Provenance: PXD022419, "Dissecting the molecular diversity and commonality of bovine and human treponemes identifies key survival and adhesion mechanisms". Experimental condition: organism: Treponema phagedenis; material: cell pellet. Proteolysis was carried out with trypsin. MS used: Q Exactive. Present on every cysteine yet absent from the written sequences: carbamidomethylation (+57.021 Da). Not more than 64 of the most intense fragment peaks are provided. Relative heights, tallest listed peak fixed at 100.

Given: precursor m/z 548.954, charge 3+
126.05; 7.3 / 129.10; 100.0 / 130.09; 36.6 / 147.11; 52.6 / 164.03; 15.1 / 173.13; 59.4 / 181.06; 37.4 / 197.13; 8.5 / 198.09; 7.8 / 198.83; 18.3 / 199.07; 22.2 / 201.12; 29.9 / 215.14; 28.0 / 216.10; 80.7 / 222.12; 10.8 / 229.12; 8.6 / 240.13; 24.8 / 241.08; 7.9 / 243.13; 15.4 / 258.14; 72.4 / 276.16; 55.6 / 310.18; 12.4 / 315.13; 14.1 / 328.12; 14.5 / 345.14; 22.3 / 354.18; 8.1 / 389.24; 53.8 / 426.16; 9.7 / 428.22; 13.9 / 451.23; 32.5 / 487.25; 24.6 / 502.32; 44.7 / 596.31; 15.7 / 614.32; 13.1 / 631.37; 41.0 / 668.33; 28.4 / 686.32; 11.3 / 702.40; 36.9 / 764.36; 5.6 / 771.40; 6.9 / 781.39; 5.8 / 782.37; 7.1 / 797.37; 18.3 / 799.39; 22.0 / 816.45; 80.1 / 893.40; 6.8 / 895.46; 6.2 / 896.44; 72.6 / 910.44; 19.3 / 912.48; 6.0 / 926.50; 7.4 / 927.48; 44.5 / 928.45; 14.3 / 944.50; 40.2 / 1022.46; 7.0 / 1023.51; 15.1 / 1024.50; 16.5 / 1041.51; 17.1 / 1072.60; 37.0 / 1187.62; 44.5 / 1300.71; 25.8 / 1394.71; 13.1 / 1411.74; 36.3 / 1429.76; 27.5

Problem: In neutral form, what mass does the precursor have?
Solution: Subtract 1.00728 from the m/z and multiply the result by 3: 1643.840 Da.

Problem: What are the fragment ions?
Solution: 129.10 [y1-H2O], 130.09 [y1-NH3], 147.11 [y1], 198.09 [b2-H2O], 199.07 [b2-NH3], 201.12 [internal LD-CO], 215.14 [internal EL-CO], 216.10 [b2], 229.12 [internal LD], 243.13 [internal EL], 258.14 [y2-H2O], 276.16 [y2], 315.13 [internal NAE], 328.12 [b3-NH3], 345.14 [b3], 389.24 [y3], 428.22 [internal NAEI], 502.32 [y4], 631.37 [y5], 702.40 [y6], 816.45 [y7], 926.50 [y8-H2O], 927.48 [y8-NH3], 944.50 [y8], 1072.60 [y9], 1187.62 [y10], 1300.71 [y11], 1411.74 [y12-H2O], 1429.76 [y12]

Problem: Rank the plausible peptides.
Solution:
* SQELDKQNAEIIEK: 0.99

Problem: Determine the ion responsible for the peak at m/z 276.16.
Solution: You are looking at y2 at m/z 276.16, which corresponds to the last 2 residues (EK), charge 1+.

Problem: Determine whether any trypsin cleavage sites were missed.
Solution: Missed cleavages: 1; C-terminal to K6.

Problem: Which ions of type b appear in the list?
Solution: b2 and b3.